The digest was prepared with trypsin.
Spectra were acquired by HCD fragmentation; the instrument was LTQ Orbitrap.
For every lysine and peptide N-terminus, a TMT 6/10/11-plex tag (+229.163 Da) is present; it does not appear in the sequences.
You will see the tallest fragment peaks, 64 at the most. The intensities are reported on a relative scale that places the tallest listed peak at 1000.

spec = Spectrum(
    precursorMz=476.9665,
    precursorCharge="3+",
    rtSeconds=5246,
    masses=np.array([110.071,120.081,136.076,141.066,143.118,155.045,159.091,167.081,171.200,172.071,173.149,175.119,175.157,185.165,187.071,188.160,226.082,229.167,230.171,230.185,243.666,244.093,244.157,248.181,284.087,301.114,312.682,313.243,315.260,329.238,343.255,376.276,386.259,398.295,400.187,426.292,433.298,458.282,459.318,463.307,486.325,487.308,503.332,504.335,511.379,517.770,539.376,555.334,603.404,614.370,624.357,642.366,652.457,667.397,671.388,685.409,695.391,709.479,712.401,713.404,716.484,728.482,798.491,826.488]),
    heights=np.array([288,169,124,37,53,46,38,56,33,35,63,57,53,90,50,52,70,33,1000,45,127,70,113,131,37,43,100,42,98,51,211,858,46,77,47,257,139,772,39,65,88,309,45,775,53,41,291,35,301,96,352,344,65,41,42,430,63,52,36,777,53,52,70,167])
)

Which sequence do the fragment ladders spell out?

Taking the precursor at m/z 476.9665 with its charge of 3+, we get a neutral mass of 1427.878 Da.

y ladder from the C-terminus, baseline water + proton = 19.018:
y1 376.276: +357.258 = K(+229.16)
y2 504.335: +128.059 = Q
y3 603.404: +99.069 = V
y4 716.484: +113.080 = L/I
Gap from the last y ion to MH+: 712.40 = an unassigned stretch

Reading the b ions from the N-terminus, with a proton (1.007) as the start:
b1 343.255: +342.248 = L/I with the terminal +229.16
b2 458.282: +115.027 = D
b3 555.334: +97.052 = P
b4 642.366: +87.032 = S
b5 713.404: +71.038 = A
b6 826.488: +113.084 = L/I
MH+ minus water minus the last b ion: 584.39 = an unassigned stretch

The peptide assignment is IDPSALVQK, for which the calculated mass is 1427.875 Da. Caveat: nothing in these steps tells L from I.

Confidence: almost certain
Peak assignments:
230.171: whole tag
244.157: y2-17(2+)
315.260: a1
343.255: b1
376.276: y1
458.282: b2
486.325: y2-18
487.308: y2-17
504.335: y2
555.334: b3
603.404: y3
614.370: a4
624.357: b4-18
642.366: b4
685.409: a5
695.391: b5-18
713.404: b5
716.484: y4
798.491: a6
826.488: b6